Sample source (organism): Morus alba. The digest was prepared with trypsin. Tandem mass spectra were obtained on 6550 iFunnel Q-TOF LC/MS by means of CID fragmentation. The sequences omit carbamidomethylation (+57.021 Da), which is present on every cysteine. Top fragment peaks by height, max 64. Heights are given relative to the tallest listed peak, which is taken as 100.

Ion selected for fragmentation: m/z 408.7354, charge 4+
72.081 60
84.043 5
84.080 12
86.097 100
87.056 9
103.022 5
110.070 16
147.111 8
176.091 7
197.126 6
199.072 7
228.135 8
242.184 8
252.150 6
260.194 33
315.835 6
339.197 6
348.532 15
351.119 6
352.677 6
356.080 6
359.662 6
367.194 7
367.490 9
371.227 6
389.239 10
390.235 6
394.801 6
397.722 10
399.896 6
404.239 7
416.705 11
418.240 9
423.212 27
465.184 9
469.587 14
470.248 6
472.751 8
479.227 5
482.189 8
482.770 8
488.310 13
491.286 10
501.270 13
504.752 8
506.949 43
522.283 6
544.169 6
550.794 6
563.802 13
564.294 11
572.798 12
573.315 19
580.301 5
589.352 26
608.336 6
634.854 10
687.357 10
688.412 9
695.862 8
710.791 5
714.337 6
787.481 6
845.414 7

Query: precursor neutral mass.
1630.912 Da = 4 × (m/z − 1.00728).

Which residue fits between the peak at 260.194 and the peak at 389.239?
The separation is 129.045, consistent with glutamate (E) at residue mass 129.043.

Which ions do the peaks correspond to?
72.081,immonium V
84.043,immonium E-H2O
84.080,immonium K-NH3
86.097,immonium L/I
110.070,immonium H
147.111,y_1+
242.184,y_2-H2O+
260.194,y_2+
348.532,b_10+++
371.227,y_3-H2O+
389.239,y_3+
423.212,b_8++
472.751,b_9++
482.770,y_9-NH3++
488.310,y_4+
491.286,y_9++
506.949,y_14+++
522.283,b_10++
563.802,b_11-H2O++
572.798,b_11++
580.301,b_5+
589.352,y_5+
634.854,y_12++
688.412,y_6+
787.481,y_7+
845.414,b_8+

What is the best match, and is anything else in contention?
LLHESAGHVVTVELK - 0.99

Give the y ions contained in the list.
y1, y2, y3, y4, y5, y6, y7, y9, y12 and y14.

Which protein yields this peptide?
Small nuclear ribonucleoprotein Sm D3 (L484_019213, W9R1C6, Morus notabilis), residues 11 to 25.

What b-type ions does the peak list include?
b5, b8, b9, b10 and b11.

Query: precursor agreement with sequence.
The calculated m/z equals 408.7333; accordingly, the error equals +5.0 ppm.